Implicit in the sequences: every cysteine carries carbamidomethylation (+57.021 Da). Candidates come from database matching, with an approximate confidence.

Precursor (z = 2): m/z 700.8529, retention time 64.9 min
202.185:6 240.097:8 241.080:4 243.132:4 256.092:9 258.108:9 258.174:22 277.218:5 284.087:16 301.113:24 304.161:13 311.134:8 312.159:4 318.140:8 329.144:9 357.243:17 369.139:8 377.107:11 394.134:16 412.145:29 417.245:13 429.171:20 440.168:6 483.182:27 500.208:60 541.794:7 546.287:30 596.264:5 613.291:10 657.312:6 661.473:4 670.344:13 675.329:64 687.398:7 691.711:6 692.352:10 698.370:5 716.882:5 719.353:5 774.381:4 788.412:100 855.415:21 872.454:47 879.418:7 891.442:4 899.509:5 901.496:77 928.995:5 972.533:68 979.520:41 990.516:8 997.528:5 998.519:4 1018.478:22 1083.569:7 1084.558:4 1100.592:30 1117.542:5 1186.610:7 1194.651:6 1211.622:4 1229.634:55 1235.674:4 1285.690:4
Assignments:
m/z 240.097: int. EQ-H2O
m/z 243.132: int. LE
m/z 258.108: int. EQ
m/z 284.087: b2-NH3
m/z 301.113: b2
m/z 304.161: y2
m/z 311.134: int. EQA-H2O
m/z 329.144: int. EQA
m/z 412.145: b3-NH3
m/z 417.245: y3
m/z 429.171: b3
m/z 483.182: b4-NH3
m/z 500.208: b4
m/z 541.794: y9-H2O++
m/z 546.287: y4
m/z 596.264: b5-NH3
m/z 613.291: b5
m/z 657.312: y5-H2O
m/z 675.329: y5
m/z 788.412: y6
m/z 855.415: b7
m/z 901.496: y7
m/z 972.533: y8
m/z 1083.569: y9-NH3
m/z 1100.592: y9
m/z 1211.622: y10-H2O
m/z 1229.634: y10
Proposed sequence: (carb)-QEQALLEEIER, 99%
Modified residues: carbamylation on the N-terminus
Intensity explained: 67%
Cleavages seen: 9 of 10
Protein match: Plectin (PLEC, Q15149)
Protein positions: 1387-1397
Taxon: Homo sapiens

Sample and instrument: The sample is from Homo sapiens. Recorded for this sample: strain: BT-474; material: cultured breast cancer cells; extract: full proteome, hydrophilic strong anion exchange fractionation; fraction: 18. Protease used: trypsin. Frag. method: HCD.